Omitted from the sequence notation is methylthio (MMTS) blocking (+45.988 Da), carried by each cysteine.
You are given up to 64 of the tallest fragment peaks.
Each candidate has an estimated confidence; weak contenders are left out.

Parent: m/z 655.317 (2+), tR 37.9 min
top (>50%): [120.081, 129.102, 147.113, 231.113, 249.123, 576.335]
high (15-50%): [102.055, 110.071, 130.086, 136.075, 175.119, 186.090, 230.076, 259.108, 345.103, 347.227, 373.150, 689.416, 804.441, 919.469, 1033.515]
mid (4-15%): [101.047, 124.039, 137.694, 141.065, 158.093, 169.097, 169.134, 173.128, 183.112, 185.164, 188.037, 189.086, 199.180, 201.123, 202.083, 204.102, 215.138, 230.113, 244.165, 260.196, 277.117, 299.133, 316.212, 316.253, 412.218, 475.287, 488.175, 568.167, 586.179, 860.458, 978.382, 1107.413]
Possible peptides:
1. EFNDDLTQSIK (99%)
Modifications: none | Share of listed intensity explained: 69% | Backbone bonds with an ion: 9 of 10 | Observed mass: 1308.619 Da | Stretches of unproven order: E1-F2
Assigned peaks: 102.055 (a1), 120.081 (imm(F)), 129.102 (y1-H2O), 130.086 (y1-NH3), 147.113 (y1), 173.128 (int SI-CO), 183.112 (int SI-H2O), 201.123 (int SI), 202.083 (int ND-CO), 215.138 (int LT), 230.076 (int ND), 230.113 (int TQ), 249.123 (a2), 259.108 (b2-H2O), 260.196 (y2), 277.117 (b2), 345.103 (int NDD), 347.227 (y3), 373.150 (b3-H2O), 475.287 (y4), 488.175 (b4-H2O), 576.335 (y5), 689.416 (y6), 804.441 (y7), 919.469 (y8), 1033.515 (y9)

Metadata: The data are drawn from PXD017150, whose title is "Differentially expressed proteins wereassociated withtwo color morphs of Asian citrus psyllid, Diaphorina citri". Material from Diaphorina citri was analysed. The protein sample was treated with trypsin for digestion. Mass spectrometer used: Q Exactive.